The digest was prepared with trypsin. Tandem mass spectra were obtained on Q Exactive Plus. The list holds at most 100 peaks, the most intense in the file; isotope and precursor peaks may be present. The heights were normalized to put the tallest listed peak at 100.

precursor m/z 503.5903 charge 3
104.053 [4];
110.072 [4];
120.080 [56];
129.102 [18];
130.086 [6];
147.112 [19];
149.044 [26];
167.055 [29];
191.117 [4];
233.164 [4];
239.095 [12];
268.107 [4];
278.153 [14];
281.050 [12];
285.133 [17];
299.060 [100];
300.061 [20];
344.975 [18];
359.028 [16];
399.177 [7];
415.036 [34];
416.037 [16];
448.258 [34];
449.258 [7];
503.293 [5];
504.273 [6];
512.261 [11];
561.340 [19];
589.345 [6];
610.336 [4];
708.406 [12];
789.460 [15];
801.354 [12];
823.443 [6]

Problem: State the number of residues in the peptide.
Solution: The peptide has 13 residues.

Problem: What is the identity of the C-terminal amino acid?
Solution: That is lysine (K).

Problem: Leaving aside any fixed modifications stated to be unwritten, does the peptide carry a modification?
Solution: No reportable modification.

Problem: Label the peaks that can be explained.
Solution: 120.080 (imm F); 448.258 (y4); 561.340 (y5); 147.112 (y1); 129.102 (y1-H2O); 285.133 (b2); 278.153 (y2); 708.406 (y6); 801.354 (b7); 512.261 (b4); 449.258 (y4 M+1); 399.177 (b3); 130.086 (y1-NH3); 823.443 (y7); 104.053 (imm M); 110.072 (imm H)

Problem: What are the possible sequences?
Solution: FHNISSDFLGLMK, confident

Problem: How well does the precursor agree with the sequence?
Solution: Against the calculated m/z of 503.5904, the error is -0.2 ppm.

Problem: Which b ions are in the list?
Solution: b2, b3, b4 and b7.

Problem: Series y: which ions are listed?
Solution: y1, y2, y4, y5, y6 and y7.

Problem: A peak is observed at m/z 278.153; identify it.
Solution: Assignment for m/z 278.153: y2, i.e. the last 2 residues (MK), charge 1+.